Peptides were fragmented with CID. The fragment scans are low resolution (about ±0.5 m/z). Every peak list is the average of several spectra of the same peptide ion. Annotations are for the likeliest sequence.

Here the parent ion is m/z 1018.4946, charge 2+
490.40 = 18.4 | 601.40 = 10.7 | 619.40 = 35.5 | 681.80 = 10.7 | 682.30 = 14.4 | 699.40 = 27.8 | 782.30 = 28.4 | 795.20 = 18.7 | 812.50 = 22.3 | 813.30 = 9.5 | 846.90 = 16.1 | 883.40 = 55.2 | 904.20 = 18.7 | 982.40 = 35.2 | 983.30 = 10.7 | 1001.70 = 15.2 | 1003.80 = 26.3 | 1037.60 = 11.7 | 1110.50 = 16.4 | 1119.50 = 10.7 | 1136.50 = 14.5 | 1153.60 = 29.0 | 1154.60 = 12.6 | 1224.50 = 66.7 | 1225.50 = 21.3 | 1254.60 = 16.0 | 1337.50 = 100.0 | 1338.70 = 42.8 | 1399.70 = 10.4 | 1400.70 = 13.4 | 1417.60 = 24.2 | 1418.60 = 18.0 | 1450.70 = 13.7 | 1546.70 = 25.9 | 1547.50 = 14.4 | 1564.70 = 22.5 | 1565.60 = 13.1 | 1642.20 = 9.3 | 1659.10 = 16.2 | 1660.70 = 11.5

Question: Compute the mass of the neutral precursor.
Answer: Evaluating 2 × (m/z − 1.00728) gives 2034.975 Da.

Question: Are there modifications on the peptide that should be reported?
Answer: The answer is no.

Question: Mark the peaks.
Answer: 490.40 -> y4 | 619.40 -> y5 +E | 782.30 -> y6 +Y | 883.40 -> y7 +T | 982.40 -> y8 +V | 1110.50 -> y9 +Q | 1224.50 -> y10 +N | 1337.50 -> y11 +L | 1450.70 -> y12 +I | 1564.70 -> y13 +N | 846.90 -> y14++ +Q | 699.40 -> b6 | 812.50 -> b7 +L | 1153.60 -> b10 +NQV | 1254.60 -> b11 +T | 1417.60 -> b12 +Y | 1546.70 -> b13 +E | 682.30 -> b6-NH3 | 1136.50 -> b10-NH3 | 1399.70 -> b12-H2O | 1400.70 -> b12-NH3 | 983.30 -> y8 iso1 | 1154.60 -> b10 iso1 | 1225.50 -> y10 iso1 | 1338.70 -> y11 iso1 | 1418.60 -> b12 iso1 | 1547.50 -> b13 iso1 | 1565.60 -> y13 iso1

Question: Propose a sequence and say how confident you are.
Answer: DDLQNILNQVTYELDDK - 99%

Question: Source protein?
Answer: Uncharacterized protein C1751.04 (SPAC1751.04, Q8TFI0), residues 48 to 64.

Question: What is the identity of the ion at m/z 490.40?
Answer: The identity of the m/z 490.40 peak is y4: the last 4 residues (LDDK), charge 1+.

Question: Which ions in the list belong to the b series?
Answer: b6, b7, b10, b11, b12 and b13.

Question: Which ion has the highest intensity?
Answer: What appears at m/z 1337.50 is y11, namely the last 11 residues (LNQVTYELDDK), charge 1+.